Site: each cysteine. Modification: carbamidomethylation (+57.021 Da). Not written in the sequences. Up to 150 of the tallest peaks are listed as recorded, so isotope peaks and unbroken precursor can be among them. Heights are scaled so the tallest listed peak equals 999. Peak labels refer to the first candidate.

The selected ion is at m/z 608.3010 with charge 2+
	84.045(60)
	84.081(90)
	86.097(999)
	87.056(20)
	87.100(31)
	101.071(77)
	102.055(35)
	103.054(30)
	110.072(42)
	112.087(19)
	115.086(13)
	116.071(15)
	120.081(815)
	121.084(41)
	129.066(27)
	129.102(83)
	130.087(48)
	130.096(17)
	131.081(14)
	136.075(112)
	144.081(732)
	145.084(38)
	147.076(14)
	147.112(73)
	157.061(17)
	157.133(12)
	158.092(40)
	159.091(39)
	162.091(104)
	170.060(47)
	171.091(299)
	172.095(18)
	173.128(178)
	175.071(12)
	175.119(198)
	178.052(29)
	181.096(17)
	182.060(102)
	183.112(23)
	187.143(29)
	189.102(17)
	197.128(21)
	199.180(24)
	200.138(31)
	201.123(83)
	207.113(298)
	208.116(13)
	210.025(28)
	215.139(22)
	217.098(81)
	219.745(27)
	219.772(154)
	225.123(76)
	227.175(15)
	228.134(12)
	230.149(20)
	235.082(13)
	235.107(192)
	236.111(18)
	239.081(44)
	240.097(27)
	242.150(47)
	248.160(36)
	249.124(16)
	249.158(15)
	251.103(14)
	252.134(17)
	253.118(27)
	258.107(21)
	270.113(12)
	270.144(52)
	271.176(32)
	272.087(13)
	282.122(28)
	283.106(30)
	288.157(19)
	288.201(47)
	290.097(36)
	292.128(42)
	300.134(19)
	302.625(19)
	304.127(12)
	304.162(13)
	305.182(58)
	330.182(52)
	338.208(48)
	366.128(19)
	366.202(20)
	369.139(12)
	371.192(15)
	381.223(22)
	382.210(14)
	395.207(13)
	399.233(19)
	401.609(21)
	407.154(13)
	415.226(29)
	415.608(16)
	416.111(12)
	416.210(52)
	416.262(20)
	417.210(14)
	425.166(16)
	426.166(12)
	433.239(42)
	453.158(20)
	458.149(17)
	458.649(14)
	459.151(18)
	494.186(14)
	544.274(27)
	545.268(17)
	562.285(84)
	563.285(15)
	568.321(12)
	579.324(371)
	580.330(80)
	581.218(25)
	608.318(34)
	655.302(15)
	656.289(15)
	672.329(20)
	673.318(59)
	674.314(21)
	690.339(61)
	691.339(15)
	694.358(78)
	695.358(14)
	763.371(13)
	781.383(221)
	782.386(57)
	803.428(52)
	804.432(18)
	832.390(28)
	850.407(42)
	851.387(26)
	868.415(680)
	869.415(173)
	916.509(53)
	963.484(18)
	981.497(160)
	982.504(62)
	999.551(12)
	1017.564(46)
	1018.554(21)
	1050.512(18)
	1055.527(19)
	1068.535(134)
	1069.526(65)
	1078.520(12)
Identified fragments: 147.112: y1 +K, 868.415: y7, 981.497: y8 +I, 1068.535: y9 +S, 235.107: b2 +FS, 690.339: b6, 803.428: b7 +I, 916.509: b8 +I, 129.102: y1-H2O, 130.087: y1-NH3, 850.407: y7-H2O, 851.387: y7-NH3, 963.484: y8-H2O, 1050.512: y9-H2O, 217.098: b2-H2O, 330.182: b3-H2O, 672.329: b6-H2O, 673.318: b6-NH3, 207.113: a2, 173.128: int SI-CO, 183.112: int SI-H2O, 199.180: int IL-CO, 200.138: int NI-CO, 201.123: int SI, 227.175: int IL, 228.134: int NI, 84.081: imm(K-NH3), 86.097: imm(L/I), 87.056: imm(N), 120.081: imm(F), 87.100: imm(L/I) isotope, 121.084: imm(F) isotope, 208.116: a2 isotope, 236.111: b2 isotope, 691.339: b6 isotope, 804.432: b7 isotope, 869.415: y7 isotope, 982.504: y8 isotope
Call: FSILDNIIDK with a calcium ion in place of two protons (+37.947 Da) (unlocalised)
Assignment confidence: 90%
Other candidates: nothing close

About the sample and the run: This one is from Plasmodium falciparum 3D7. Sample conditions: treatment: Myc-Trap immunoprecipitation; extract: anti-Myc immunoprecipitate eluate. Digest: trypsin. Spectra were acquired by HCD fragmentation; the instrument was Q Exactive HF.